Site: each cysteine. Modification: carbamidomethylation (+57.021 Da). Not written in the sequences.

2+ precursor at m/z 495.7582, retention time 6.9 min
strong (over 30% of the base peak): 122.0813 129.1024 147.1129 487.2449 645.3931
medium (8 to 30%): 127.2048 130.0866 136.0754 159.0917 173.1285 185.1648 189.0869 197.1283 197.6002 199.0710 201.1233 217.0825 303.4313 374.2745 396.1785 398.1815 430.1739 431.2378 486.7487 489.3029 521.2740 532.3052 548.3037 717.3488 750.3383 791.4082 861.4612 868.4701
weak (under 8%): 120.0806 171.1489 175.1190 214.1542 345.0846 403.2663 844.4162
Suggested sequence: (ac)-SSEGVDKVK (very strong, 99%)
Calculated monoisotopic mass: 989.5029 Da
Error: -1.1 ppm
Bonds covered: 6 of 8
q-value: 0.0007
Residues the ladder does not order: G4-V5, K7-V8
Labelled peaks: 129.10 is y1-H2O, 645.39 is y6, 147.11 is y1, 487.24 is p-NH3²⁺, 130.09 is y1-NH3, 486.75 is p-H2O²⁺, 217.08 is b2, 199.07 is b2-H2O, 189.09 is a2, 431.24 is y8²⁺, 489.30 is y4, 861.46 is y8, 374.27 is y3

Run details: Proteins were digested with trypsin. MS/MS fragmentation: HCD.